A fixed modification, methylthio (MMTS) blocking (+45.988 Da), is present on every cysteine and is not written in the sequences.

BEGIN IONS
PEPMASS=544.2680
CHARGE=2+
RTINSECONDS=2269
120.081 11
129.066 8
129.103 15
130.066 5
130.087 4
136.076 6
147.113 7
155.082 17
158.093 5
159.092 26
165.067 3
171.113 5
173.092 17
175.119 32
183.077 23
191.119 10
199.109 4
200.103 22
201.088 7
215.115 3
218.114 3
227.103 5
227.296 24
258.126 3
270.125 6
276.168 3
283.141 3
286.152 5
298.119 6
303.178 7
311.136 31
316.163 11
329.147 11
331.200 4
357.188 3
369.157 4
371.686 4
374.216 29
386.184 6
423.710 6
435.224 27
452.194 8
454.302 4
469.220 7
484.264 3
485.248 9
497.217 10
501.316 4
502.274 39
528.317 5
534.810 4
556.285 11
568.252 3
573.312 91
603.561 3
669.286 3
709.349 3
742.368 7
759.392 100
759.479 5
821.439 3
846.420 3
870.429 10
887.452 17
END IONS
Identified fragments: 158.09 -> y1-NH3, 159.09 -> imm. W, 173.09 -> a2, 175.12 -> y1, 183.08 -> b2-H2O, 200.10 -> internal AQ, 201.09 -> b2, 258.13 -> internal WA, 286.15 -> y2-NH3, 303.18 -> y2, 311.14 -> b3-H2O, 329.15 -> b3, 357.19 -> y3-NH3, 371.69 -> y6-NH3++, 374.22 -> y3, 386.18 -> internal AQW, 484.26 -> y4-H2O, 485.25 -> y4-NH3, 497.22 -> b4-H2O, 502.27 -> y4, 556.29 -> y5-NH3, 568.25 -> b5-H2O, 573.31 -> y5, 742.37 -> y6-NH3, 759.39 -> y6, 870.43 -> y7-NH3, 887.45 -> y7
Top candidate: EAQWAQAQR
Probability correct: 99%
Modifications: none; Chemical formula: C46H70N16O15; Mass error: +0.7 ppm; Share of listed intensity explained: 68%; Bond coverage: 7 of 8; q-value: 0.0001; Precursor neutral mass: 1086.521 Da; Order not shown by the fragments: E1-A2

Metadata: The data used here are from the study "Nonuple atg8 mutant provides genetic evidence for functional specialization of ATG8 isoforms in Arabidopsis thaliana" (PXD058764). Species of origin: Arabidopsis thaliana. Conditions of this sample: strain: Col-0; material: seedlings, 7-day-old; extract: streptavidin pull-down of biotinylated proteins, on-bead trypsin digest. The proteins had been digested by trypsin. The peptide ions were fragmented by HCD; the mass spectrometer was Orbitrap Exploris 480.